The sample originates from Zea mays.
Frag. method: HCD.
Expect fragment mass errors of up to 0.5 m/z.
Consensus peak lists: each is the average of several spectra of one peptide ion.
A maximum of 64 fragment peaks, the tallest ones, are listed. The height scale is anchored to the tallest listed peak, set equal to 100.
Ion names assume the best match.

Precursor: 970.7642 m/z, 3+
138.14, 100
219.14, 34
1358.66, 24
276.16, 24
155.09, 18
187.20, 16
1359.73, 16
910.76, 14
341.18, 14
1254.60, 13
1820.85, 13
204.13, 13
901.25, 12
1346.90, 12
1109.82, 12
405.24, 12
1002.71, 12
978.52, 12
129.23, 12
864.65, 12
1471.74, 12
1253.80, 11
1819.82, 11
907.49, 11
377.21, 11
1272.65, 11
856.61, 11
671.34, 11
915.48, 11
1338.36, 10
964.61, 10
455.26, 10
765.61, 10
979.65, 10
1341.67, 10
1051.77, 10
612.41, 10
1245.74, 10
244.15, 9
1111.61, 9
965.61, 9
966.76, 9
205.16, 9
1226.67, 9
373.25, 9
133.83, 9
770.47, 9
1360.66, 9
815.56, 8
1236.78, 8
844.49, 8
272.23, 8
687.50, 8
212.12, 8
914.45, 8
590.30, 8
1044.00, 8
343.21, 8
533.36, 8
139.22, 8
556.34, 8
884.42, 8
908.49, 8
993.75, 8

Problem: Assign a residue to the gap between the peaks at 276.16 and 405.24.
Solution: The spacing comes out at 129.08. That corresponds to glutamate (E), residue mass 129.04.

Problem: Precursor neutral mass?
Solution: By the relation M = (m/z − 1.00728) × 3, M is 2909.271 Da.

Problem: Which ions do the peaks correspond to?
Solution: y2-NH3+ 187.20; y2+ 204.13; b2+ 219.14; b3+ 276.16; a4+ 377.21; b4+ 405.24; y11++ 556.34; y6+ 612.41; y8+ 770.47; y9+ 907.49; y9+ 13C 908.49; y17++ 910.76; y10+ 964.61; b11+ 978.52; y19++ or b20++ 1002.71; y21++ 1109.82; y11+ 1111.61; y25++ 1253.80; y12-NH3+ 1254.60; y13-NH3+ 1341.67; y27++ 1346.90; y13+ 1358.66; y13+ 13C 1359.73; y14+ 1471.74; y17+ 1819.82; y17+ 13C 1820.85

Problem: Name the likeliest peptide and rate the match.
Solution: AM[+15.9949]GEGGSSDVAISNFLSC[+57.0215]FGHSAHVTAAN, near certain

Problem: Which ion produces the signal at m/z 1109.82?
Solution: What appears at m/z 1109.82 is y21++, namely the last 21 residues (DVAISNFLSCFGHSAHVTAAN), charge 2+.

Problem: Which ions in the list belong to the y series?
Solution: y2, y6, y8, y9, y10, y11, y13, y14, y17, y21, y25 and y27.